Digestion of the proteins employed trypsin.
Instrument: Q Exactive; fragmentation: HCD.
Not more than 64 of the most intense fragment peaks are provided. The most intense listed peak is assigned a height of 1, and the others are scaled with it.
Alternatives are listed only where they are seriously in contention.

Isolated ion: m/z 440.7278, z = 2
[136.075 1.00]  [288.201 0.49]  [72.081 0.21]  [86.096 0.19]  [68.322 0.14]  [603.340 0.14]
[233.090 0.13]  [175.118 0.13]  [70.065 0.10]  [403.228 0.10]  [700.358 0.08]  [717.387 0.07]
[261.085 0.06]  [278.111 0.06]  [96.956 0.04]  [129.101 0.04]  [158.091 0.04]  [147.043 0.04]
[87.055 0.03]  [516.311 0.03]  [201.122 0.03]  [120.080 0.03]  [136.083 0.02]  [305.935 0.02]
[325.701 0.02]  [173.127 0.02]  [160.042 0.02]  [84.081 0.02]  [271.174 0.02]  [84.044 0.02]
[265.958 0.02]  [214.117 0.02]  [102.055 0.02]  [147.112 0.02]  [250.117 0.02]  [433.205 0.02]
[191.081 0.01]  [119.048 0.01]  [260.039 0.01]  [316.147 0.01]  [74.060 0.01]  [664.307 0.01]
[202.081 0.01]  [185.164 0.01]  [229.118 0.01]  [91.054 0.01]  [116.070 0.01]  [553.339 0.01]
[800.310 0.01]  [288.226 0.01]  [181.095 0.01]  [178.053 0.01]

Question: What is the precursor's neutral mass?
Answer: 879.441 Da; that is (m/z − 1.00728) times 2.

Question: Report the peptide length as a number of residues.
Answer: 7 residues.

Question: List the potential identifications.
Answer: YNSLDLR, probability 0.99

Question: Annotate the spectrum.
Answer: imm L/I (86.10); imm N (87.06); imm Y (136.08); y_1-NH3 (158.09); internal SL-CO (173.13); y_1 (175.12); internal SL (201.12); internal NS (202.08); internal LD (229.12); a_2 (250.12); b_2-NH3 (261.09); y_2-NH3 (271.17); b_2 (278.11); y_2 (288.20); internal SLD (316.15); y_3 (403.23); y_4 (516.31); y_5 (603.34); y_6-NH3 (700.36); y_6 (717.39)

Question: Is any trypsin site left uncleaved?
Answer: No site was missed.

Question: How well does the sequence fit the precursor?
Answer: m/z calculated: 440.7298. Resulting error: -4.5 ppm.

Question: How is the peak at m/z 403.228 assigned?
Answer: Peak at m/z 403.228, assigned y_3: the last 3 residues (DLR), charge 1+.

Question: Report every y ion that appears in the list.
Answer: y1, y2, y3, y4, y5 and y6.